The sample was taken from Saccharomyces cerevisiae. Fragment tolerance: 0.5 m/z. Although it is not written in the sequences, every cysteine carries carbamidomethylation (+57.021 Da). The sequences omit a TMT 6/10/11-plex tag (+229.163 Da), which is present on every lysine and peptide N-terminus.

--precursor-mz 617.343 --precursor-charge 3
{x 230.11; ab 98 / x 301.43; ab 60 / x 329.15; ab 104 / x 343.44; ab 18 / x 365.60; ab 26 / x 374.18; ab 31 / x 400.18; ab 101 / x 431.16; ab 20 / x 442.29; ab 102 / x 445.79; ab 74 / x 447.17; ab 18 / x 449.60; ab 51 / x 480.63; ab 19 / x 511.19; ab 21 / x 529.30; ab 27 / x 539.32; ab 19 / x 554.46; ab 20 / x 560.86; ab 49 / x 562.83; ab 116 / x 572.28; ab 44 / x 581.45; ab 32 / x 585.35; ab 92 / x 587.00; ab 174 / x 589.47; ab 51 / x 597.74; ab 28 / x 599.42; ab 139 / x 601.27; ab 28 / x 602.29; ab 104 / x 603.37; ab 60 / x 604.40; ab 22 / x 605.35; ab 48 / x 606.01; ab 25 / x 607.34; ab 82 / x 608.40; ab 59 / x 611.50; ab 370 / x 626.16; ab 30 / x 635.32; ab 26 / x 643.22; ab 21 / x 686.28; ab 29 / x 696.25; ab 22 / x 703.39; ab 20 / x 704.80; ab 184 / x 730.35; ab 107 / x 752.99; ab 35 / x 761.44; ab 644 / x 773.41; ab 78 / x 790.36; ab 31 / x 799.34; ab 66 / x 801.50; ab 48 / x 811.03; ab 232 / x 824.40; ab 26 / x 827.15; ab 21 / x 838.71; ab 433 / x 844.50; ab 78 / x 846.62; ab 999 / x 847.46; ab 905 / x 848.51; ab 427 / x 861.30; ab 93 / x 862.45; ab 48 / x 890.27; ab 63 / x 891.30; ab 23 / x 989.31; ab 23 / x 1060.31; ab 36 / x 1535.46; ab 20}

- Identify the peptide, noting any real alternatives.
  VLCQCVASNGKR 0.99

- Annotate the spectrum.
  329.15: b1, 431.16: y6 2+, 442.29: b2, 560.86: y8 2+, 572.28: y3-NH3, 589.47: y3, 602.29: b3, 611.50: parent-H2O 3+, 686.28: y4-NH3, 703.39: y4, 704.80: y10 2+, 730.35: b4, 761.44: y11 2+, 773.41: y5-NH3, 790.36: y5, 838.71: b11 2+, 844.50: y6-NH3, 861.30: y6, 862.45: y6 M+1, 890.27: b5, 891.30: b5 M+1, 989.31: b6

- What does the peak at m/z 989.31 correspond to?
  m/z 989.31 = b6; the first 6 residues (VLCQCV), charge 1+.

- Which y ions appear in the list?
  y3, y4, y5, y6, y8, y10 and y11.